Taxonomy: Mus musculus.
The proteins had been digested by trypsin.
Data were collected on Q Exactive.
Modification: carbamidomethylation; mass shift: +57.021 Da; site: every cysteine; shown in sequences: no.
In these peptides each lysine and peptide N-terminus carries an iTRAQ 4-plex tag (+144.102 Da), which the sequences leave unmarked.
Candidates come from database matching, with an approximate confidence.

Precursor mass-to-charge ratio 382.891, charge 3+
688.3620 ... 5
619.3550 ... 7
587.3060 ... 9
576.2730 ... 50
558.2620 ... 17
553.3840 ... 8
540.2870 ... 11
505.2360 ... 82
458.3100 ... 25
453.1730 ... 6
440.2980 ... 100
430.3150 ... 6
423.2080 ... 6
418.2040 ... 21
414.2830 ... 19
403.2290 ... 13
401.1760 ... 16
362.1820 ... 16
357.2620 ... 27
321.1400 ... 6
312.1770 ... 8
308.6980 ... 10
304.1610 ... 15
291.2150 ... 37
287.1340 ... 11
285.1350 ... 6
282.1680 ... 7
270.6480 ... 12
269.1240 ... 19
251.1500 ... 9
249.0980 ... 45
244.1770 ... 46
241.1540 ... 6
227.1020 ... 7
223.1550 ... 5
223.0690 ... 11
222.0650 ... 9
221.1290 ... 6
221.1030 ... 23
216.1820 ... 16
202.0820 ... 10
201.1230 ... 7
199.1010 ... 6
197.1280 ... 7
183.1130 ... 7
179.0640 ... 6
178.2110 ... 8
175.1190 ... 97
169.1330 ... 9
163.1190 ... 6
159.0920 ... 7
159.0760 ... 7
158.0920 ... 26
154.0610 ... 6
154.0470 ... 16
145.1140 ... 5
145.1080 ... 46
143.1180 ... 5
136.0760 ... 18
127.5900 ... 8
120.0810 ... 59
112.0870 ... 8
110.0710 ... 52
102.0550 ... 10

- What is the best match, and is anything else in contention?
  1) VLTLASNER [confident]

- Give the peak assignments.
  y(1) (175.12), y(2) (304.16), y(3) (418.20), y(4) (505.24), y(5) (576.27), b(1) (244.18), b(2) (357.26), b(3) (458.31), y(1)-NH3 (158.09), y(2)-NH3 (287.13), y(3)-NH3 (401.18), y(5)-H2O (558.26), b(3)-H2O (440.30), b(4)-H2O (553.38), a(1) (216.18), a(3) (430.32), int. AS (159.08), int. SN (202.08), Imm-E (102.06), Imm-R-NH3 (112.09), intact tag (145.11)

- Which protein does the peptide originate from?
  Dynein axonemal heavy chain 17 (Dnah17, Q69Z23), residues 2208 to 2216; number of other genes with the same peptide: 3.

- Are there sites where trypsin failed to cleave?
  It has none.

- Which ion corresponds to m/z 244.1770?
  m/z 244.1770 is identified as b(1), representing the first residue (V), charge 1+.